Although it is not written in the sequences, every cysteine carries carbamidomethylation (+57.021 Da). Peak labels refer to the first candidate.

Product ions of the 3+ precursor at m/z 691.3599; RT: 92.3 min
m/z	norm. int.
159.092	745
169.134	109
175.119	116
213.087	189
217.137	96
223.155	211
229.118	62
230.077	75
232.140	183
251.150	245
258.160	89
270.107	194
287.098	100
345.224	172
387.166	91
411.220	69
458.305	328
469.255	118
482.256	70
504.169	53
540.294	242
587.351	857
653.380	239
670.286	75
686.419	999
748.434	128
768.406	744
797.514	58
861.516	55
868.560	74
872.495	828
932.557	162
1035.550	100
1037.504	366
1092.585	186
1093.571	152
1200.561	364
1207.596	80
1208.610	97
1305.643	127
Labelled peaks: y1 = 175.12; y2 = 232.14; y3 = 345.22; y4 = 458.31; y5 = 587.35; y6 = 686.42; y7 = 872.50; y8 = 1035.55; y9 = 1092.59; y10 = 1207.60; b2 = 251.15; b4 = 469.26; b5 = 540.29; b6 = 653.38; b7 = 768.41; b10 = 1037.50; b11 = 1200.56; a2 = 223.16; internal-DP = 213.09; internal-LD = 229.12; internal-PDG = 270.11; imm(W) = 159.09
Hits:
1. HIAFALDPDGYWVEIIGR: 99%
Formula: C98H142N24O26
Monoisotopic mass: 2071.0527 Da
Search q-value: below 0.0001
Protein's organism: Sordaria macrospora
Residues the ladder does not order: H1-I2, A3-F4

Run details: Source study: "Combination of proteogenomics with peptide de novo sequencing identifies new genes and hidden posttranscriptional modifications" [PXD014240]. Sample: Sordaria macrospora. Conditions of this sample: strain: R19027 (wild type); genotype: wild type; genome: PRJNA391581; material: mycelium; time: 7 days; medium: BMM liquid medium; method: trypsin digestion, pH 8. The proteins underwent trypsin digestion.